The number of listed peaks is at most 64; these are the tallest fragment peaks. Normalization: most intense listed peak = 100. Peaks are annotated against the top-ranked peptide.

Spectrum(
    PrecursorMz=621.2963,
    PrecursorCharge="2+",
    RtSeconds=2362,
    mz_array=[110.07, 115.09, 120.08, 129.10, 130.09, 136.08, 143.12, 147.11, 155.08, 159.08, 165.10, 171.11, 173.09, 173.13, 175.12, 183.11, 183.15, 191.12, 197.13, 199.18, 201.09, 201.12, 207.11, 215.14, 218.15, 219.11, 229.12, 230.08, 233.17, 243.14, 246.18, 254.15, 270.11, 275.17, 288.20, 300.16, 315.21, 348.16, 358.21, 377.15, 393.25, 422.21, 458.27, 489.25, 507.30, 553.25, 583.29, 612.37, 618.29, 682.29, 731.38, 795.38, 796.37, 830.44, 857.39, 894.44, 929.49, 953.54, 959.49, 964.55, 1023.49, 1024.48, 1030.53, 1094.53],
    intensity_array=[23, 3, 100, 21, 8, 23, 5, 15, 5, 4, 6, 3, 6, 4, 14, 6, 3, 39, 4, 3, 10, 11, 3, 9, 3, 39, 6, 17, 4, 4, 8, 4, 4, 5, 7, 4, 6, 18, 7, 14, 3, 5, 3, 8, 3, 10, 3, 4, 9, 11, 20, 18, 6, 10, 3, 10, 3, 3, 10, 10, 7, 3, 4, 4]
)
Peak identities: 120.08 (immonium F) | 191.12 (a2+) | 219.11 (b2+) | 129.10 (y1-H2O+) | 731.38 (y7-CH4SO+) | 348.16 (b3+) | 795.38 (y7+) | 147.11 (y1+) | 682.29 (y6+) | 201.12 (y2-NH3+) | 201.09 (AE internal) | 959.49 (y9-CH4SO+) | 894.44 (y8+) | 553.25 (y5+) | 830.44 (y8-CH4SO+) | 215.14 (LE-CO internal) | 618.29 (y6-CH4SO+) | 130.09 (y1-NH3+) | 489.25 (y5-CH4SO+) | 358.21 (y4-CH4SO+) | 1023.49 (y9+) | 173.09 (AE-CO internal) | 229.12 (EV internal) | 422.21 (y4+) | 275.17 (y3+) | 243.14 (LE internal) | 1030.53 (y10-CH4SO+) | 300.16 (AEV internal) | 1094.53 (y10+) | 218.15 (y2+)
Top hit: FAEVLEMM(+15.99)GAK (highly likely, 95%)
Modifications: oxidation on M8 | Theoretical neutral mass: 1240.5832 Da | Error: -4.1 ppm | Matched intensity: 66% | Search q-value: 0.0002 | Neutral mass: 1240.578 Da | Order taken from the database: none

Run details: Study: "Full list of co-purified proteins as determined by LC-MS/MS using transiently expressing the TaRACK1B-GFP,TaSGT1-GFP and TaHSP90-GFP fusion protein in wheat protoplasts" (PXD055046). The material is from Triticum aestivum. Protoplasts harvested 16 h after transfection, lysed, immunoprecipitated on beads, glycine elution; SDS lysis, overnight trypsin digestion, C18 desalting; nanoLC (Easy nLC) Q Exactive LC-MS/MS, data-dependent acquisition. Conditions of this sample: material: protoplasts; genotype: transient expression of TaSGT1-GFP; treatment: bait TaSGT1-GFP; time: 16 h after transfection; extract: immunoprecipitation eluate. The proteins underwent trypsin digestion. Fragmentation = HCD.